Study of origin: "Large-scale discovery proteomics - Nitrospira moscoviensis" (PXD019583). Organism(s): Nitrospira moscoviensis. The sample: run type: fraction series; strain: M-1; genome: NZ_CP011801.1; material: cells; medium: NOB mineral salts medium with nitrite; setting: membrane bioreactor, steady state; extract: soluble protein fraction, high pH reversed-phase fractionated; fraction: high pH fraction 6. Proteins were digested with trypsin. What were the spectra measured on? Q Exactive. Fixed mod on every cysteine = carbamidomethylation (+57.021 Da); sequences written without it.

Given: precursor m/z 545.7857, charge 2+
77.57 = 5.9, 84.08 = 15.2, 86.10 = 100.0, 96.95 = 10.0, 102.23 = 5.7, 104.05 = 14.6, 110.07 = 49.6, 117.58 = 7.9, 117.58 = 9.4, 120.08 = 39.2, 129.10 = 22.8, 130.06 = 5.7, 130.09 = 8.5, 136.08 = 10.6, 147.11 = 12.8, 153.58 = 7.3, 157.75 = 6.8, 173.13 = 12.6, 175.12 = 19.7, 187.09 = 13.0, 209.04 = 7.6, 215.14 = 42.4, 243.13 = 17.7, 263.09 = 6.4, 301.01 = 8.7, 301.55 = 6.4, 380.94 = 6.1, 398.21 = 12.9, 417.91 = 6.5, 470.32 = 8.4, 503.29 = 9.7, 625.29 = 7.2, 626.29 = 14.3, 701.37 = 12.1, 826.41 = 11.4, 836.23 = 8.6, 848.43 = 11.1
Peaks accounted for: 86.10 Imm-L/I | 110.07 Imm-H | 215.14 a2 | 120.08 Imm-F | 129.10 y1-H2O | 243.13 b2 | 84.08 Imm-K-NH3 | 398.21 y3 | 147.11 y1 | 701.37 y6 | 848.43 y7 | 130.09 y1-NH3
Rank 1: LEFGVFHNK - 0.98
Modified residues: none; Chemical formula: C52H75N13O13; Calculated monoisotopic mass: 1089.5607 Da; Mass error: -3.6 ppm; Intensity explained: 60%; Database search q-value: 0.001